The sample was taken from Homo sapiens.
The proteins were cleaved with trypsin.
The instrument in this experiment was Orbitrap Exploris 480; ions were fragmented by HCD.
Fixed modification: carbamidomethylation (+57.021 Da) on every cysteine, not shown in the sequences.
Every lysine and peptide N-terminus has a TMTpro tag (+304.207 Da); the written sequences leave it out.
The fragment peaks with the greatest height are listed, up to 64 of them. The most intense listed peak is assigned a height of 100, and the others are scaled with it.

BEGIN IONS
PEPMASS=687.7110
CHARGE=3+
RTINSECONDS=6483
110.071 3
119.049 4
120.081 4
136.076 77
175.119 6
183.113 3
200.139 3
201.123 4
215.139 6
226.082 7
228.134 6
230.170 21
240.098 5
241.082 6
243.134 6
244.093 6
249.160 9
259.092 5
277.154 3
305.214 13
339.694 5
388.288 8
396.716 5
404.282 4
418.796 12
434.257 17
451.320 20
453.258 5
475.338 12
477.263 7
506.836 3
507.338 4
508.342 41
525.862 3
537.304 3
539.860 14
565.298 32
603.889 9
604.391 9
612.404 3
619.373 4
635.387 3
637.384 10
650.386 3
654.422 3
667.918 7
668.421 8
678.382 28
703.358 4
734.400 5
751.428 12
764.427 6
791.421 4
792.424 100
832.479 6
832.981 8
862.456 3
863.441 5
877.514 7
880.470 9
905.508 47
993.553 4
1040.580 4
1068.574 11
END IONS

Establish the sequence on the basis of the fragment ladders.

The precursor, m/z 687.7110 with charge state 3+, has neutral mass 2060.111 Da.

y ions in order from the C-terminus, measured from water plus a proton (19.018):
y1 451.320: +432.302 = K(+304.21)
y2 508.342: +57.022 = G
y3 637.384: +129.042 = E
y4 751.428: +114.044 = N
y5 880.470: +129.042 = E
y6 993.553: +113.083 = L/I
Remainder from the last y ion to MH+: 1067.57 = an unresolved gap

Start at 1.007 (a proton) and follow the b series from the N-terminus:
b1 434.257: +433.250 = E with the terminal +304.21
b2 565.298: +131.041 = M
b3 678.382: +113.084 = L/I
b4 792.424: +114.042 = N
b5 905.508: +113.084 = L/I
b6 1068.574: +163.066 = Y

This spectrum was matched to EMLNLYIENEGK, which has a computed mass of 2060.111 Da. The ladders do not distinguish L from I.

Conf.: confident
Peak labels:
136.076,imm Y
200.139,int LN-CO
215.139,int IE-CO
226.082,int EN-H2O
228.134,int LN
243.134,int IE
244.093,int EN
249.160,int LY-CO
277.154,int LY
305.214,tag ion
434.257,b(1)+
451.320,y(1)+
508.342,y(2)+
537.304,a(2)+
565.298,b(2)+
619.373,y(3)-H2O+
637.384,y(3)+
650.386,a(3)+
678.382,b(3)+
734.400,y(4)-NH3+
751.428,y(4)+
764.427,a(4)+
792.424,b(4)+
862.456,y(5)-H2O+
863.441,y(5)-NH3+
877.514,a(5)+
880.470,y(5)+
905.508,b(5)+
993.553,y(6)+
1040.580,a(6)+
1068.574,b(6)+